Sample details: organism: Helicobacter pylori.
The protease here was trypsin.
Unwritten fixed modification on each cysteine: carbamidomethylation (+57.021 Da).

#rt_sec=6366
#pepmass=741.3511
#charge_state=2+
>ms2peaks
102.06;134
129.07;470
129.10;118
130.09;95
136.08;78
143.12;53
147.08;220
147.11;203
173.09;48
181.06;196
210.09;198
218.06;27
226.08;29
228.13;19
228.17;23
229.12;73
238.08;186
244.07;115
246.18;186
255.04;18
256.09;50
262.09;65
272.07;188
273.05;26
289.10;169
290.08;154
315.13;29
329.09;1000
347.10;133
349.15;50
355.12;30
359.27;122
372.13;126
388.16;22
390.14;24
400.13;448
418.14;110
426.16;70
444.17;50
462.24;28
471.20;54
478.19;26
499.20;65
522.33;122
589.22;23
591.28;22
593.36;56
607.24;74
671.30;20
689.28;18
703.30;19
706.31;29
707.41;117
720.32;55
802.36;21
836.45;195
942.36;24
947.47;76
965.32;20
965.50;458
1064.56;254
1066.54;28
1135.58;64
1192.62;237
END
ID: ECGAVEENAYIVK (firm, 99%)
Modified residues: only the fixed ones
Share of listed intensity explained: 76%
Backbone bonds with an ion: 11 of 12
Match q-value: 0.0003
Neutral mass: 1480.688 Da
Assignments: b3-H2O (329.09), internal-GA (129.07), y8 (965.50), b4-H2O (400.13), y9 (1064.56), y11 (1192.62), y1 (147.11), y7 (836.45), b2-H2O (272.07), y2 (246.18), internal-CGA (289.10), b2 (290.08), a1 (102.06), b3 (347.10), y4 (522.33), y3 (359.27), y1-H2O (129.10), y6 (707.41), b4 (418.14), y1-NH3 (130.09), immonium Y (136.08), y8-H2O (947.47), internal-VE (229.12), a2 (262.09), b5-H2O (499.20), y5 (593.36), internal-NAY (349.15), internal-EENA (444.17), internal-ENA (315.13), internal-NAYI (462.24), internal-CG (218.06), internal-ENAY (478.19), a4 (390.14), b9-H2O (942.36), y2-H2O (228.17), internal-CGAV (388.16), internal-GAV (228.13)